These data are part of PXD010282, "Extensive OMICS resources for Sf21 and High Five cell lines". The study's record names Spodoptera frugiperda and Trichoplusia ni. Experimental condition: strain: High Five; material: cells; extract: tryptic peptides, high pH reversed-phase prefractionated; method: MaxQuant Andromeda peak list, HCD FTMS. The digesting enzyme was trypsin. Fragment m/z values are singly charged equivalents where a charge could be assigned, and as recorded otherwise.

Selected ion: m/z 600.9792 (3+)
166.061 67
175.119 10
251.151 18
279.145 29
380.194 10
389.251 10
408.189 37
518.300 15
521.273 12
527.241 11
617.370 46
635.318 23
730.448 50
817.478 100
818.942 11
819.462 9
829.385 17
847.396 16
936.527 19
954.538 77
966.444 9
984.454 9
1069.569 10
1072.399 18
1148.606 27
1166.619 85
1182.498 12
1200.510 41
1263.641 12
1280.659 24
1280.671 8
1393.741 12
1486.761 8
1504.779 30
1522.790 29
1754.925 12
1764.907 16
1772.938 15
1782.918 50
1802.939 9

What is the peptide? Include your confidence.
- [Formyl]-HLEINPDHSIVETLR 90%

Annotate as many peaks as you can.
166.061 = b1 | 175.119 = y1 | 251.151 = a2 | 279.145 = b2 | 380.194 = a3 | 389.251 = y3 | 408.189 = b3 | 521.273 = b4 | 527.241 = b9-H2O(2+) | 635.318 = b5 | 730.448 = y6 | 817.478 = y7 | 829.385 = b7-H2O | 847.396 = b7 | 936.527 = y8-H2O | 954.538 = y8 | 966.444 = b8-H2O | 984.454 = b8 | 1069.569 = y9 | 1148.606 = y10-H2O | 1166.619 = y10 | 1263.641 = y11-NH3 | 1280.659 = y11 | 1393.741 = y12 | 1504.779 = y13-H2O | 1522.790 = y13

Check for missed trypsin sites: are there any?
None were missed.

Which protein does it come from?
Heat shock protein 83 (A0A6M3Z4U2, Spodoptera frugiperda), residues 619 to 633 (shared; other genes: 3).

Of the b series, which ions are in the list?
b1, b2, b3, b4, b5, b7 and b8.

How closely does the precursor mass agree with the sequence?
The calculated value is m/z 600.9795, and the resulting error is -0.5 ppm.